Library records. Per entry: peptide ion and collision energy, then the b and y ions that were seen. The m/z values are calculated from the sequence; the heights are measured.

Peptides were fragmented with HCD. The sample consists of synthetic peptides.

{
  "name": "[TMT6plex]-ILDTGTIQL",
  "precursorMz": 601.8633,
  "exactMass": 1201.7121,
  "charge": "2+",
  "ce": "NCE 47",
  "peak_mz": [132.102, 260.160, 343.254, 456.338, 571.365, 672.413, 729.434, 830.482],
  "height": [22, 4, 97, 48, 100, 27, 51, 17],
  "ann": ["y1", "y2", "b1", "b2", "b3", "b4", "b5", "b6"]
}

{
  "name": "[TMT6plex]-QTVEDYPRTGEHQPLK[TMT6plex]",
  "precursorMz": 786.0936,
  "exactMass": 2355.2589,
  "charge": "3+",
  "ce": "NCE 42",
  "peak_mz": [358.229, 376.276, 459.276, 489.360, 558.345, 586.413, 609.819, 687.387, 714.471, 753.375, 777.933, 802.414, 821.905, 835.447, 851.530, 885.934, 934.460, 965.478, 1000.026, 1138.642],
  "height": [50, 62, 31, 11, 13, 100, 2, 18, 8, 10, 38, 75, 7, 6, 5, 7, 3, 13, 4, 3],
  "ann": ["b1", "y1", "b2", "y2", "b3", "y3", "b8²⁺", "b4", "y4", "b11²⁺", "y11²⁺", "b5", "b12²⁺", "y12²⁺", "y5", "b13²⁺", "b14²⁺", "b6", "y15²⁺", "y8"]
}

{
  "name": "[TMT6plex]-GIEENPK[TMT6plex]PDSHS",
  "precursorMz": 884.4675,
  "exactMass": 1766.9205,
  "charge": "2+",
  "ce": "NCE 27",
  "peak_mz": [243.109, 287.192, 330.141, 400.276, 529.318, 542.221, 613.861, 658.361, 719.901, 763.417, 772.404, 831.946, 869.457, 899.478, 996.531, 1110.574, 1226.714, 1239.617, 1368.659, 1438.794],
  "height": [3, 3, 9, 7, 8, 19, 18, 11, 100, 10, 20, 43, 3, 2, 15, 6, 11, 5, 4, 4],
  "ann": ["y2", "b1", "y3", "b2", "b3", "y5", "b7²⁺", "b4", "b9²⁺", "b10²⁺", "b5", "b11²⁺", "b6", "y6", "y7", "y8", "b7", "y9", "y10", "b9"]
}

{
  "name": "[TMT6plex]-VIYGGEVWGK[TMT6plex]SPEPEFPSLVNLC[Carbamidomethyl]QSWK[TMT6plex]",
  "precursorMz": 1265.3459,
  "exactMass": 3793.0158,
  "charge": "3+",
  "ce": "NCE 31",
  "peak_mz": [329.239, 376.276, 442.323, 605.386, 774.453, 817.969, 931.017, 937.476, 947.540, 967.506, 1044.064, 1117.599, 1164.603, 1315.717, 1560.841],
  "height": [33, 33, 17, 17, 33, 50, 100, 17, 17, 17, 50, 67, 33, 17, 33],
  "ann": ["b1", "y1", "b2", "b3", "b10²⁺", "b11²⁺", "b13²⁺", "y5", "b7", "y14²⁺", "b15²⁺", "b16²⁺", "y7", "b20²⁺", "y11"]
}

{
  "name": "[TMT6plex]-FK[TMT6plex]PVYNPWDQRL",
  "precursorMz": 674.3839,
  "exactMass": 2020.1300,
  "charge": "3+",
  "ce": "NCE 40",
  "peak_mz": [132.102, 266.148, 288.203, 367.752, 377.239, 407.714, 416.262, 465.812, 531.289, 547.344, 604.366, 652.892, 717.368, 734.497, 803.445, 814.421, 822.957, 867.474, 928.464, 930.618, 1091.527, 1093.681, 1207.724, 1287.648],
  "height": [3, 1, 5, 32, 19, 2, 100, 37, 6, 26, 56, 4, 6, 12, 9, 18, 3, 2, 5, 5, 6, 3, 4, 11],
  "ann": ["y1", "y4²⁺", "y2", "b2²⁺", "b1", "y6²⁺", "y3", "b4²⁺", "y4", "b5²⁺", "b6²⁺", "b7²⁺", "y5", "b2", "b9²⁺", "y6", "y11²⁺", "b10²⁺", "y7", "b4", "y8", "b5", "b6", "y10"]
}

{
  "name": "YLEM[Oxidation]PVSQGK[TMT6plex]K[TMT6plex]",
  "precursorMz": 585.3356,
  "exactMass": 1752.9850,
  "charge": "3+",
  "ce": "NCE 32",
  "peak_mz": [277.155, 376.276, 395.781, 406.197, 459.810, 503.326, 552.861, 553.233, 601.387, 674.905, 739.426, 795.968, 1005.646],
  "height": [12, 3, 5, 9, 4, 21, 6, 4, 100, 12, 14, 1, 1],
  "ann": ["b2", "y1", "y3²⁺", "b3", "y4²⁺", "y5²⁺", "y6²⁺", "b4", "y7²⁺", "y8²⁺", "y9²⁺", "y10²⁺", "y5"]
}

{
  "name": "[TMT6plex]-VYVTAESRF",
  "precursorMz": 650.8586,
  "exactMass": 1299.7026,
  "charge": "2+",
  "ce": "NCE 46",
  "peak_mz": [166.086, 322.187, 329.239, 409.219, 492.302, 538.262, 568.319, 591.370, 609.299, 692.418, 710.347, 763.455, 809.415, 892.498, 972.479, 979.530],
  "height": [8, 9, 99, 50, 100, 3, 2, 51, 5, 35, 5, 15, 5, 8, 7, 5],
  "ann": ["y1", "y2", "b1", "y3", "b2", "y4", "b8²⁺", "b3", "y5", "b4", "y6", "b5", "y7", "b6", "y8", "b7"]
}

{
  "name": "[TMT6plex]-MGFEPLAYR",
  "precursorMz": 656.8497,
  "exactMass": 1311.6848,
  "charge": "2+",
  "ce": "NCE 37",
  "peak_mz": [175.119, 338.182, 361.211, 409.219, 418.232, 522.303, 565.301, 619.356, 694.343, 748.399, 791.396, 895.467, 904.480, 952.489, 975.517],
  "height": [53, 7, 20, 6, 15, 2, 27, 74, 100, 6, 12, 5, 27, 32, 25],
  "ann": ["y1", "y2", "b1", "y3", "b2", "y4", "b3", "y5", "b4", "y6", "b5", "y7", "b6", "y8", "b7"]
}

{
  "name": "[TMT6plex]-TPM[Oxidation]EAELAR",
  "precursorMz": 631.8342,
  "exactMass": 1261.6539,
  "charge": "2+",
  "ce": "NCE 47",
  "peak_mz": [175.119, 246.156, 331.218, 359.240, 488.283, 559.320, 575.306, 688.362, 704.349],
  "height": [100, 13, 75, 42, 7, 40, 4, 16, 5],
  "ann": ["y1", "y2", "b1", "y3", "y4", "y5", "b3", "y6", "b4"]
}